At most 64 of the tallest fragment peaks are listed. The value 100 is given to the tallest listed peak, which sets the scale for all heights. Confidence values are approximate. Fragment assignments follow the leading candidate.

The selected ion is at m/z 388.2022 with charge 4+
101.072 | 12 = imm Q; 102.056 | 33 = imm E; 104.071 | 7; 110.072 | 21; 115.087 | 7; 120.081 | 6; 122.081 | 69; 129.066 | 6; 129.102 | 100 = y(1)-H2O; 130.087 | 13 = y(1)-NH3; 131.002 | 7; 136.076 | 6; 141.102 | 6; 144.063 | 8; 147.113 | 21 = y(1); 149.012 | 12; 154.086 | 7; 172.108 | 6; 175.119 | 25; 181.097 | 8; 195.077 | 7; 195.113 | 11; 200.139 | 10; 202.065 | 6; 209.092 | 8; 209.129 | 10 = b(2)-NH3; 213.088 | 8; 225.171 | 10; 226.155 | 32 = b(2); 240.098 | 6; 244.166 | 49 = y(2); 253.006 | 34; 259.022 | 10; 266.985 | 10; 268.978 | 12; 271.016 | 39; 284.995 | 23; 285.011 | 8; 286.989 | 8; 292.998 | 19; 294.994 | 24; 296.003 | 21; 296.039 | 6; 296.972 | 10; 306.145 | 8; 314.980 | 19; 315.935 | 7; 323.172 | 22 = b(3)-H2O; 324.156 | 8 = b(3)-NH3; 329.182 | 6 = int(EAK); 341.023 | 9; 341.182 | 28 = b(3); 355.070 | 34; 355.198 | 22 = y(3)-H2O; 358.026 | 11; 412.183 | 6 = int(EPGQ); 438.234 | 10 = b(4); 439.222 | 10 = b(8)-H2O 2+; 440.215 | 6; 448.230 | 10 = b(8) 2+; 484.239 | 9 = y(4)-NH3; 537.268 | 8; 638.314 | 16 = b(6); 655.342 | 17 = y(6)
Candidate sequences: {"KPDPEAKEPGQEPK": "99%"}
Mods: none
Chemical formula: C67H108N18O24
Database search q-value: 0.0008
Protein: Uncharacterized protein (BOX15_Mlig010688g1, A0A267DVS2)

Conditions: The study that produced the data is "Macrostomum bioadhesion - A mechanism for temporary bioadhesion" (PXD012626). The sample derives from Macrostomum lignano. enzyme=trypsin. Instrument used: Q Exactive. Fragmentation used: HCD.